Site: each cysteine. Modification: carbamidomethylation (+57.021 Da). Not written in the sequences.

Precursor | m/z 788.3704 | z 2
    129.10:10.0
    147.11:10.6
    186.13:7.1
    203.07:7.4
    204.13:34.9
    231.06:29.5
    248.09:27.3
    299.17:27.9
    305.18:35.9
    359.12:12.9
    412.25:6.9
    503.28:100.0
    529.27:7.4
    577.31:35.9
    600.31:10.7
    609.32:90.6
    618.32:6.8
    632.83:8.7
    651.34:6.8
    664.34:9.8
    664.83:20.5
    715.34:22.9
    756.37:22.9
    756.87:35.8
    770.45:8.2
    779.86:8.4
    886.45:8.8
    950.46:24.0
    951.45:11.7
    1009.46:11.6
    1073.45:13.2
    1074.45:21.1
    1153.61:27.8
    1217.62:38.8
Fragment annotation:
  129.10 y1-H2O
  147.11 y1
  186.13 y2-H2O
  203.07 a2
  204.13 y2
  231.06 b2
  305.18 y3
  359.12 b3
  503.28 y5
  577.31 y12-CH4SO++
  600.31 y12-H2O++
  609.32 y12++
  664.34 y13-H2O++
  664.83 y13-NH3++
  756.37 p-CH4SO++
  756.87 p-CH4SO++ isotope
  779.86 p-NH3++
  950.46 y9
  1009.46 b10-CH4SO
  1217.62 y12
Peptide: DDQPGLGM(ox)KDPTTGK [0.99]
Modifications: oxidation on M8
Error: +1.0 ppm
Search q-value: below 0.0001
Source protein: ABC transporter substrate-binding protein (RAM_12015, A0A9R0NUI9)
Residues whose order the peaks leave open: P4-L6, G7-D10, P11-T12

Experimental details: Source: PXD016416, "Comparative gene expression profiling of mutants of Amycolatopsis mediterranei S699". This one is from Amycolatopsis mediterranei S699. Sample details: material: cells. The proteins underwent trypsin digestion. The instrument was Q Exactive.